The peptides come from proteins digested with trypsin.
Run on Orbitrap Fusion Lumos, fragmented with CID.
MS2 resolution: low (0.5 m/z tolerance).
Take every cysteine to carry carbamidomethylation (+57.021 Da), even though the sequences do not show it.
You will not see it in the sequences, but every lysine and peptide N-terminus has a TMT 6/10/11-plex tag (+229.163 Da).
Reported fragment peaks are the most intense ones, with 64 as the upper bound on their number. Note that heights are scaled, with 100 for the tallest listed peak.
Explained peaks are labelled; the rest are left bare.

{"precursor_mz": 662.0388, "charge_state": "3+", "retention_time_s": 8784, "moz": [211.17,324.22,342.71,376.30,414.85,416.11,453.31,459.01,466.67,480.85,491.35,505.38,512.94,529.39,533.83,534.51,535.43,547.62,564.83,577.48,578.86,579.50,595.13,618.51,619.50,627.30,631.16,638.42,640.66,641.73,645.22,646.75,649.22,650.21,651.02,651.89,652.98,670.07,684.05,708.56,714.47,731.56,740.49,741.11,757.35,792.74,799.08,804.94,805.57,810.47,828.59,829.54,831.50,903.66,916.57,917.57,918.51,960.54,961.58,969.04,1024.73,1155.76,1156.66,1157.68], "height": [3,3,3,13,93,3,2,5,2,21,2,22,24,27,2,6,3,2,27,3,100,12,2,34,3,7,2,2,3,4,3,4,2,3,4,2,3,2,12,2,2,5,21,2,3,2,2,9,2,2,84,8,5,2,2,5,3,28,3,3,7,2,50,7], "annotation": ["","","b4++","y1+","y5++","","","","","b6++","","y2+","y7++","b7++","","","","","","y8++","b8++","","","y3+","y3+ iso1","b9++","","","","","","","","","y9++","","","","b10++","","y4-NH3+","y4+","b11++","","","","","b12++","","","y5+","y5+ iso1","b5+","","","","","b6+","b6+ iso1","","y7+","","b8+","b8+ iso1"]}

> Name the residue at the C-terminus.
Residue: lysine (K).

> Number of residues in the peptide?
The peptide has 13 residues.

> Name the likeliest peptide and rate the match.
#1 MHDAFEPVPILEK (high)

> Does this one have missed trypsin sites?
There are none.

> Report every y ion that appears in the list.
y1, y2, y3, y4, y5, y7, y8 and y9.